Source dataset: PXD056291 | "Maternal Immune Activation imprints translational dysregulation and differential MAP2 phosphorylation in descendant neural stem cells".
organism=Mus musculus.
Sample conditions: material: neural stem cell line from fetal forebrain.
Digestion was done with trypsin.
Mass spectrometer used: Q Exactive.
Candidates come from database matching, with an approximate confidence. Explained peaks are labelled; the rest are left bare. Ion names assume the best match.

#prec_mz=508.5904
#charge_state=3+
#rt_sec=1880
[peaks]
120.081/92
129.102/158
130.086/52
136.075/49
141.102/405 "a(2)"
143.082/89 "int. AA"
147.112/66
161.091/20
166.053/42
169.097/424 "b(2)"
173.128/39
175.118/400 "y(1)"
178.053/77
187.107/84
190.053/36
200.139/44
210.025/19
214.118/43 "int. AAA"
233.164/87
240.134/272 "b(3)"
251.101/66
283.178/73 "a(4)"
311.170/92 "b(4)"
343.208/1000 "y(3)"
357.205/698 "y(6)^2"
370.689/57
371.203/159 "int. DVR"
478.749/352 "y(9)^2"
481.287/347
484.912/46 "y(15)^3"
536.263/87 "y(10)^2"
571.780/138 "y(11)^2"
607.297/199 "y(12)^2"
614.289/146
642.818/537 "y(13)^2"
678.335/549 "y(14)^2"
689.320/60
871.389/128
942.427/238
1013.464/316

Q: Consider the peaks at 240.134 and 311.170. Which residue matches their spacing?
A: Spacing 71.036 -> alanine (A), residue mass 71.037.

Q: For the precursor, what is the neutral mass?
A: Result 1522.749 Da; calc: (m/z − 1.00728) × 3.

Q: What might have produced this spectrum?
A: APAAAADAGDVRDPAR 0.99